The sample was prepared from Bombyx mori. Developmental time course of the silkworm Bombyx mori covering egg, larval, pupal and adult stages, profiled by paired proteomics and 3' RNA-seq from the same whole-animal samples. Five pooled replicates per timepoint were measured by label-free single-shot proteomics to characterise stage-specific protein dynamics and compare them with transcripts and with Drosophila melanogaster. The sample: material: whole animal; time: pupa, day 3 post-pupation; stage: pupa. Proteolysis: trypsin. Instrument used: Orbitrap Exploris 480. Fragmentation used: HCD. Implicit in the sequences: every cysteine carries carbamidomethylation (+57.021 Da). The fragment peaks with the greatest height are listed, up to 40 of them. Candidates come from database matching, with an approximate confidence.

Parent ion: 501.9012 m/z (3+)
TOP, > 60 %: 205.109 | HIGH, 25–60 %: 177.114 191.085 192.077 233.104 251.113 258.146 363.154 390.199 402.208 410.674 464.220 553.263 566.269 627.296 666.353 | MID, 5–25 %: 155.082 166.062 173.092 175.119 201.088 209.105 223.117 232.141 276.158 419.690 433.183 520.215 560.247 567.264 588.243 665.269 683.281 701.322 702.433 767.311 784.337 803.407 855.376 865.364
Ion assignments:
- a2, 223.117
- b2-H2O, 233.104
- b2, 251.113
- y2-H2O, 258.146
- y2, 276.158
- y3, 390.199
- y6(2+), 402.208
- b7-H2O(2+), 410.674
- b4-H2O, 433.183
- y11(3+), 464.220
- b5-H2O, 520.215
- y4, 553.263
- y10(2+), 627.296
- y5, 666.353
- b6-H2O, 683.281
- y6, 803.407
Putative peptide: [+42.0106]-AHAESYHLYNEK
Chance of being right: 65%
Not ruled out: none